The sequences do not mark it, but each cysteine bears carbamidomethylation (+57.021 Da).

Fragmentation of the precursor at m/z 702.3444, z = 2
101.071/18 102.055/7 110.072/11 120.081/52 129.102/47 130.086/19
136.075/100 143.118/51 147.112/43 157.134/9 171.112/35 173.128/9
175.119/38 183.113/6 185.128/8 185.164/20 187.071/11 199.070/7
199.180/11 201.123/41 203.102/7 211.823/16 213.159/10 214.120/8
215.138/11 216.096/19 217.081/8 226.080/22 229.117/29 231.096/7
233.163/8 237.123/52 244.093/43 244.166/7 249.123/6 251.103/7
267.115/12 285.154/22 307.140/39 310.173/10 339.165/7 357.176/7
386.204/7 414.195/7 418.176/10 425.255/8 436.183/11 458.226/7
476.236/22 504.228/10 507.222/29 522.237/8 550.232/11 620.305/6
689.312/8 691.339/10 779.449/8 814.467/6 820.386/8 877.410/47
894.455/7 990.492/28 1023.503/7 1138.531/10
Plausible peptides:
* AVNELGEALAECK | secure
PTMs: only the fixed ones; Precursor error: -1.4 ppm; Intensity explained: 37%; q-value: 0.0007; Observed mass: 1402.674 Da; Residues whose order the peaks leave open: A1-V2
Labelled peaks: [(143.118, "a2"), (129.102, "y1-H2O"), (877.410, "y8"), (147.112, "y1"), (307.140, "y2"), (171.112, "b2"), (507.222, "y4"), (990.492, "y9"), (285.154, "b3"), (130.086, "y1-NH3"), (436.183, "y3"), (418.176, "y3-H2O"), (691.339, "y6"), (820.386, "y7"), (339.165, "int NEL-H2O"), (357.176, "int NEL"), (414.195, "b4"), (102.055, "immonium E"), (386.204, "a4"), (620.305, "y5")]

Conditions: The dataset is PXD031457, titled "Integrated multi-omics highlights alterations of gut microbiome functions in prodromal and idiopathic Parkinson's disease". Digest: trypsin. The instrument in this experiment was Q Exactive HF.